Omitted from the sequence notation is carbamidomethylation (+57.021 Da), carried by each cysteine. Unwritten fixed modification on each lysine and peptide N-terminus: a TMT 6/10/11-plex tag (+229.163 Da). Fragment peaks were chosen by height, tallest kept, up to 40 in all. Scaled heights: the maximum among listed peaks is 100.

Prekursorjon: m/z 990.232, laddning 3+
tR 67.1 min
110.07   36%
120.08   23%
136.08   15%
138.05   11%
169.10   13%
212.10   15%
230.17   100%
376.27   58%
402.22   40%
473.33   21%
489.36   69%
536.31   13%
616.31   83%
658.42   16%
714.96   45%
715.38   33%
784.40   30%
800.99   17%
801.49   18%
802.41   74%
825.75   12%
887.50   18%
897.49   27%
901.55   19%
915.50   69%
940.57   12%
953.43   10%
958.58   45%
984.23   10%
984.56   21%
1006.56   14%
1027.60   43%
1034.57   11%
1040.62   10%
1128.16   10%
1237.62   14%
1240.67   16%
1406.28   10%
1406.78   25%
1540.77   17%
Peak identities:
376.27: y1+ +K
489.36: y2+ +I
901.55: y6+
958.58: y7+ +G
658.42: y8++ +K
714.96: y9++ +L
800.99: y11++ +GD
1027.60: y15++
402.22: b2+ +GD
616.31: b4+ +VD
715.38: b5+ +V
802.41: b6+ +S
915.50: b7+ +I
1540.77: b13+
1034.57: b16++ +LKG
1240.67: b20++
940.57: y7-H2O+
784.40: b6-H2O+
897.49: b7-H2O+
887.50: a7+
984.23: p-H2O+++
984.56: p-NH3+++
212.10: int(PN)
230.17: cleaved tag
801.49: y11++ 13C
Best candidate: GDVDVSIPNIEGDLKGPSLDIK
Confidence in the match: confident, 99%
Modifications: only the fixed ones; Molecular formula: C123[13C]12H225N28[15N]3O42; Share of listed intensity explained: 79%; Backbone bonds with an ion: 12 of 21; Protein match: AHNAK nucleoprotein (Ahnak, E9Q616); Species: Mus musculus; Residues whose order the peaks leave open: G1-D2, V3-D4, P8-E11, G12-D13, P17-D20

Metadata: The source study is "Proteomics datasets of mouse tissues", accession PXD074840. The sample under study is from Mus musculus. Recorded for this sample: strain: C57BL/6N; sex: male and female mixed in TMT set. Protease used: trypsin. Recorded with HCD fragmentation (instrument: Orbitrap Exploris 240).